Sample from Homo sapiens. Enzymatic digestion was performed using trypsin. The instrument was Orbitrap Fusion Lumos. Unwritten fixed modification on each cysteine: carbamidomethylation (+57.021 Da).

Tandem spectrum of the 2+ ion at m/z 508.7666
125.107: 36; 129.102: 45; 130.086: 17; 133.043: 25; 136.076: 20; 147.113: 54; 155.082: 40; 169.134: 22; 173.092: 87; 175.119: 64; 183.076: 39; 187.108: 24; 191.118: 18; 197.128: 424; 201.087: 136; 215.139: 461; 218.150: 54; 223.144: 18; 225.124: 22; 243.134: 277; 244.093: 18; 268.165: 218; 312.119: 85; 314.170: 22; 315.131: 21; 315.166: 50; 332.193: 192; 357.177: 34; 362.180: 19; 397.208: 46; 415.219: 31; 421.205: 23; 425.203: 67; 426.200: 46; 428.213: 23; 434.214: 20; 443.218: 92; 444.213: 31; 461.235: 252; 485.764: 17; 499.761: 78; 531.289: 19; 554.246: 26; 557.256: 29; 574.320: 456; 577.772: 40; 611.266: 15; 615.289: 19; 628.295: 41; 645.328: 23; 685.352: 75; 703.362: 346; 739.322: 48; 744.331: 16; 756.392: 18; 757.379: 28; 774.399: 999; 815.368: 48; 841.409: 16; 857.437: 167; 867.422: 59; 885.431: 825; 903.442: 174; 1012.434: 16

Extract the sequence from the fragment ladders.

The uncharged mass of the precursor at m/z 508.7666 (2+) is 1015.519 Da.

Reading from the C-terminal end, the y series starts at water plus a proton (19.018):
y1 147.113: +128.095 = K
y2 218.150: +71.037 = A
y3 332.193: +114.043 = N
y4 461.235: +129.042 = E
y5 574.320: +113.085 = L/I
y6 703.362: +129.042 = E
y7 774.399: +71.037 = A
y8 903.442: +129.043 = perhaps E
Last y -> MH+ (whole peptide): 113.08 = L/I

The b ions, taken from the N-terminus, build up from a proton (1.007):
b2 243.134: +242.127 = a mass that would fit E + L/I, or K + N
b3 314.170: +71.036 = A
b4 443.218: +129.048 = E

Together the steps give L<129.043>AELENAK, with each open stretch written as its mass. Each L may be isoleucine.

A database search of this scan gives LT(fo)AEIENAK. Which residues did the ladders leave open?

The gap of 129.043 is T(fo), calculated 129.043.
Peptide mass: 1015.519 Da (calculated).

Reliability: 0.85
Peak assignments:
ion	m/z
y1	147.113
y2	218.150
y3	332.193
y4	461.235
y5	574.320
y6	703.362
y7	774.399
y8	903.442
b2	243.134
b3	314.170
b4	443.218
y1-H2O	129.102
y1-NH3	130.086
y3-NH3	315.166
y4-NH3	444.213
y7-H2O	756.392
y7-NH3	757.379
y8-H2O	885.431
b2-H2O	225.124
b4-H2O	425.203
a2	215.139
a4	415.219
prec-H2O^2	499.761
internal-T(fo)A-CO	173.092
internal-T(fo)A-H2O	183.076
internal-T(fo)A	201.087
internal-EN	244.093
internal-ENA	315.131
internal-IEN	357.177
internal-IENA	428.213